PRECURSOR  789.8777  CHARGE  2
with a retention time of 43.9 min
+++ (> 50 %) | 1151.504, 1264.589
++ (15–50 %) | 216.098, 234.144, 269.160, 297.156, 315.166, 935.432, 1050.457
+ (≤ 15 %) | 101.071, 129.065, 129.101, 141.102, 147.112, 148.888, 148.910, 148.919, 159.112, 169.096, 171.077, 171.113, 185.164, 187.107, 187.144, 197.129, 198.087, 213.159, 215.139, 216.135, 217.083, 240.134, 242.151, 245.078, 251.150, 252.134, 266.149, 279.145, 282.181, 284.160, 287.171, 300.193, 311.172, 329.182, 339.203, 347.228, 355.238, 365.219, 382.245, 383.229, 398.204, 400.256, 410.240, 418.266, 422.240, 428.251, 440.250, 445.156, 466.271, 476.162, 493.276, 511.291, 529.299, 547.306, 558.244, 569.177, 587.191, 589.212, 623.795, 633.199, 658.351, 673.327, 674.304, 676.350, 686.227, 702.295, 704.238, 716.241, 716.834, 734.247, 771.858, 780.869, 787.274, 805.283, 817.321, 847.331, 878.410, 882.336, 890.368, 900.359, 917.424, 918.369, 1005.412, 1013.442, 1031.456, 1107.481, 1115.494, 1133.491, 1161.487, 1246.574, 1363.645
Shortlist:
1. GASVLTDGSDEEAISK (99%)
Mods: none
Molecular formula: C64H107N17O29
Calculated monoisotopic mass: 1577.7421 Da
Matched intensity: 74%
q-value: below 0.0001
From protein: Fumarate hydratase (TGME49_267330, S8EVV6)
Position in protein: 348-363
Protein's organism: Toxoplasma gondii
Order not shown by the fragments: G1-A2, S9-D10
Marked peaks:
147.112,y1
234.144,y2
347.228,y3
418.266,y4
547.306,y5
676.350,y6
878.410,y8
935.432,y9
1050.457,y10
1151.504,y11
1264.589,y12
1363.645,y13
129.065,b2
216.098,b3
315.166,b4
428.251,b5
529.299,b6
1161.487,b12
129.101,y1-H2O
216.135,y2-H2O
400.256,y4-H2O
917.424,y9-H2O
1133.491,y11-H2O
1246.574,y12-H2O
623.795,y12-H2O²⁺
673.327,y13-H2O²⁺
198.087,b3-H2O
297.156,b4-H2O
410.240,b5-H2O
511.291,b6-H2O
101.071,a2
287.171,a4
780.869,precursor-H2O²⁺
159.112,SV-CO internal
169.096,SV-H2O internal
185.164,VL-CO internal
187.107,SV internal
187.144,LT-CO internal
197.129,LT-H2O internal
213.159,VL internal
215.139,LT internal
217.083,TD internal
245.078,DE internal
282.181,SVL-H2O internal
300.193,SVL internal
445.156,DEEA internal

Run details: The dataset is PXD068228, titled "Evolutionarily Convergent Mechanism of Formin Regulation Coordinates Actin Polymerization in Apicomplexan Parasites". Sample origin: Toxoplasma gondii ME49. Conditions of this sample: strain: ME49; extract: in-gel tryptic digest. The protease used was trypsin. The measurements were made on Orbitrap Eclipse.